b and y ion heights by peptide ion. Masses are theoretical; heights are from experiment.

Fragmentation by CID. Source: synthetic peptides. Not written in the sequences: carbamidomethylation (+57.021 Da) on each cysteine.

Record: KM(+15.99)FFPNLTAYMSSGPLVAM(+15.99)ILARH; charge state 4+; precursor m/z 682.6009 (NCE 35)
203.799 1 y5^3+
212.107 1 b3^2+
252.811 1 y6^3+
276.138 1 b2
276.490 1 y7^3+
305.195 1 y5^2+
309.513 1 y8^3+
312.178 2 y2
334.167 1 b5^2+
347.208 1 y9^3+
383.215 3 y3
391.189 2 b6^2+
398.566 1 y11^3+
414.231 2 y7^2+
423.206 4 b3
427.576 2 y12^3+
447.731 10 b7^2+
456.587 2 y13^3+
496.299 2 y4
498.255 17 b8^2+
500.267 7 y14^3+
520.308 3 y9^2+
533.773 11 b9^2+
554.622 14 y15^3+
568.834 6 y10^2+
570.274 19 b4
578.301 4 y16^3+
597.345 48 y11^2+
609.383 4 y5
615.305 23 b10^2+
640.861 19 y12^2+
667.327 14 b5
687.692 1 y19^3+
720.043 6 y20^3+
724.341 16 b12^2+
749.897 62 y14^2+
756.419 3 y6
767.857 13 b13^2+
781.370 8 b6
796.368 4 b14^2+
827.456 7 y7
831.429 100 y15^2+
844.894 2 b15^2+
866.947 53 y16^2+
867.101 53 y23^3+
894.454 10 b7
901.436 3 b16^2+
917.471 25 y17^2+
926.524 3 y8
986.489 1 b18^2+
995.502 3 b8
1039.608 1 y9
1066.539 7 b9
1079.561 2 y20^2+
1116.549 1 b20^2+
1136.661 1 y10
1193.682 1 y11
1208.609 1 b22^2+
1226.629 1 y22^2+
1229.602 1 b10
1280.714 1 y12
1286.660 1 b23^2+
1360.643 1 b11
1498.787 1 y14
1732.887 1 y16

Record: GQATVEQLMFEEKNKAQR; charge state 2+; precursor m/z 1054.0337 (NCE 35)
303.178 2 y2
358.172 2 b4
374.215 11 y3
457.241 2 b5
502.310 13 y4
575.304 1 y9^2+
586.283 3 b6
616.353 34 y5
640.824 2 y10^2+
697.366 7 y11^2+
714.342 3 b7
744.448 50 y6
746.361 3 b13^2+
761.396 14 y12^2+
803.383 1 b14^2+
825.917 24 y13^2+
827.426 14 b8
867.430 3 b15^2+
873.490 56 y7
875.451 26 y14^2+
902.949 1 b16^2+
925.975 35 y15^2+
958.466 9 b9
961.494 42 y16^2+
966.978 2 b17^2+
1002.533 51 y8
1025.523 3 y17^2+
1105.535 5 b10
1149.601 90 y9
1234.577 6 b11
1280.642 100 y10
1363.620 5 b12
1393.726 50 y11
1491.715 4 b13
1521.784 29 y12
1605.758 6 b14
1650.827 35 y13
1733.853 13 b15
1749.895 8 y14
1804.890 4 b16
1850.943 3 y15
1921.980 1 y16
1932.948 9 b17

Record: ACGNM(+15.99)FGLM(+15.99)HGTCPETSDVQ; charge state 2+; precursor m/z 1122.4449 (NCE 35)
361.172 1 y3
403.139 5 b4
448.204 5 y4
549.251 11 y5
550.175 7 b5
576.225 1 b10^2+
655.260 1 b12^2+
678.294 1 y6
697.243 5 b6
754.265 1 b7
774.327 1 y14^2+
775.347 64 y7
783.801 1 b14^2+
847.861 5 y15^2+
848.323 11 b15^2+
867.349 5 b8
898.847 9 b16^2+
921.379 2 y16^2+
935.378 20 y8
942.363 7 b17^2+
978.400 7 y17^2+
999.876 100 b18^2+
1006.911 26 y18^2+
1014.384 13 b9
1036.425 4 y9
1086.926 8 y19^2+
1093.447 10 y10
1151.443 9 b10
1208.465 3 b11
1230.505 10 y11
1309.512 25 b12
1377.541 9 y12
1469.543 72 b13
1490.625 3 y13
1547.646 20 y14
1694.715 13 y15
1695.638 29 b15
1796.686 8 b16
1883.718 2 b17
1998.745 3 b18

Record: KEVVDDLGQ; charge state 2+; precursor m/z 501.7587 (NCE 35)
147.076 8 y1
204.098 35 y2
258.145 6 b2
286.158 1 b5^2+
317.182 10 y3
357.213 31 b3
400.213 1 b7^2+
428.724 6 b8^2+
432.209 20 y4
456.282 79 b4
547.236 56 y5
571.309 29 b5
646.304 31 y6
686.336 16 b6
745.373 8 y7
799.420 100 b7
856.441 69 b8
874.415 1 y8

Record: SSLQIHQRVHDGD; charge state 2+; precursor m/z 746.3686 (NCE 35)
288.155 2 b3
306.093 1 y3
333.682 1 b6^2+
416.214 9 b4
443.152 15 y4
475.762 5 b8^2+
482.223 3 y8^2+
525.296 27 b9^2+
529.298 5 b5
538.765 5 y9^2+
542.221 17 y5
593.826 29 b10^2+
602.794 10 y10^2+
651.339 100 b11^2+
659.337 12 y11^2+
666.357 16 b6
679.850 15 b12^2+
698.322 30 y6
702.853 6 y12^2+
794.416 10 b7
826.380 20 y7
950.517 14 b8
963.439 40 y8
1049.585 27 b9
1076.523 11 y9
1186.644 2 b10
1204.582 3 y10
1301.671 1 b11

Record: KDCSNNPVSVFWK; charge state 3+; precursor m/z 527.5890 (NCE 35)
147.113 1 y1
167.100 1 y2^2+
244.129 1 b2
246.100 1 b4^2+
290.168 1 y4^2+
303.121 1 b5^2+
333.192 9 y2
333.684 9 y5^2+
360.142 19 b6^2+
383.218 1 y6^2+
404.160 2 b3
408.669 28 b7^2+
431.745 38 y7^2+
458.203 74 b8^2+
480.261 17 y3
488.766 4 y8^2+
491.192 3 b4
501.719 7 b9^2+
545.788 2 y9^2+
551.253 2 b10^2+
579.329 10 y4
589.304 1 y10^2+
605.235 5 b5
624.788 3 b11^2+
666.361 100 y5
669.319 3 y11^2+
717.827 6 b12^2+
719.278 24 b6
726.832 2 y12^2+
765.429 5 y6
816.331 1 b7
862.482 15 y7
915.399 2 b8
976.525 1 y8
1002.431 1 b9
1101.499 1 b10
1248.568 1 b11

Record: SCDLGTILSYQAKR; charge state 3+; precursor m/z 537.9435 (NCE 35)
175.119 1 y1
248.070 8 b2
303.214 1 y2
333.190 1 y5^2+
363.097 7 b3
374.251 1 y3
376.706 1 y6^2+
433.248 2 y7^2+
476.181 3 b4
489.790 2 y8^2+
502.310 1 y4
533.202 1 b5
568.825 17 y10^2+
625.367 10 y11^2+
634.250 1 b6
665.373 1 y5
682.880 100 y12^2+
719.356 1 b13^2+
747.334 1 b7
752.405 2 y6
762.896 4 y13^2+
860.418 1 b8
865.489 1 y7
947.450 1 b9
978.573 1 y8
1110.514 1 b10
1136.642 1 y10
1238.572 1 b11

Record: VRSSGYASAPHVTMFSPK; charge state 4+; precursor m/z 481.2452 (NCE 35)
147.113 1 y1
166.102 1 y3^2+
215.624 3 b4^2+
244.135 4 b5^2+
244.166 4 y2
256.177 2 b2
305.157 1 y5^2+
316.165 5 y8^3+
325.666 24 b6^2+
331.198 1 y3
343.209 4 b3
348.516 2 y9^3+
361.185 31 b7^2+
372.195 3 y10^3+
401.206 15 y11^3+
404.701 6 b8^2+
404.876 6 b12^3+
405.215 5 y7^2+
424.885 41 y12^3+
430.241 4 b4
438.558 9 b13^3+
440.220 20 b9^2+
473.744 23 y8^2+
487.262 11 b5
488.746 5 b10^2+
498.247 2 y14^3+
522.271 52 y9^2+
527.257 3 y15^3+
531.261 1 b15^3+
557.275 5 b11^2+
557.789 21 y10^2+
560.272 5 b16^3+
592.623 14 b17^3+
601.305 100 y11^2+
606.810 10 b12^2+
608.302 13 y17^3+
609.307 13 y5
636.824 38 y12^2+
650.326 29 b6
710.354 4 y6
718.356 3 y13^2+
721.363 5 b7
746.866 1 y14^2+
790.382 3 y15^2+
796.388 1 b15^2+
808.395 1 b8
809.423 2 y7
833.898 1 y16^2+
879.432 1 b9
888.430 1 b17^2+
1043.534 1 y9